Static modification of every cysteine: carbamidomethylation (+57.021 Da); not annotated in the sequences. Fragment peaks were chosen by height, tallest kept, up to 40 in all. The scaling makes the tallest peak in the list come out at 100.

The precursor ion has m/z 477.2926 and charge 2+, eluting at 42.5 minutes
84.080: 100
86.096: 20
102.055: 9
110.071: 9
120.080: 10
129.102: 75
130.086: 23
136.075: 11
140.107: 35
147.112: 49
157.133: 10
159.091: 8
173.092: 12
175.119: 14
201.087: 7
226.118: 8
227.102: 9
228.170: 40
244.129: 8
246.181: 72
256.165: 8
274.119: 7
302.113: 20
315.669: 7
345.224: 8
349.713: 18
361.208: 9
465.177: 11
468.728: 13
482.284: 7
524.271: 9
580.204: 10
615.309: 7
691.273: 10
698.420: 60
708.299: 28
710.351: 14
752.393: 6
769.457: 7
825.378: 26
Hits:
- K(+56.03)APEK(+56.03)LR: 0.90
Matched intensity: 23%
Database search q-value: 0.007
Protein: Vacuolar protein sorting-associated protein 26A (VPS26A, O75436)
Residues: 297-303
Measured neutral mass: 952.571 Da
Order not shown by the fragments: P3-L6
Identified fragments: y1 (175.119) | y5 (698.420) | y5^2 (349.713) | y6 (769.457) | b2 (256.165) | a1 (157.133) | a2 (228.170) | immonium L/I (86.096) | immonium E (102.055)

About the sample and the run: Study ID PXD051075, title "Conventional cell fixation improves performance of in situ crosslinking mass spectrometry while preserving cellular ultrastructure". The study's record names Escherichia coli and Homo sapiens. The sample: strain: A549; material: cells; treatment: 4% formaldehyde fixation; dose: 1 mM labeling reagent; time: 30 min labeling; medium: Ham's F-12K with 10% FBS. Peptides were produced with trypsin as the protease. The spectra come from Orbitrap Eclipse, and fragmentation was by HCD.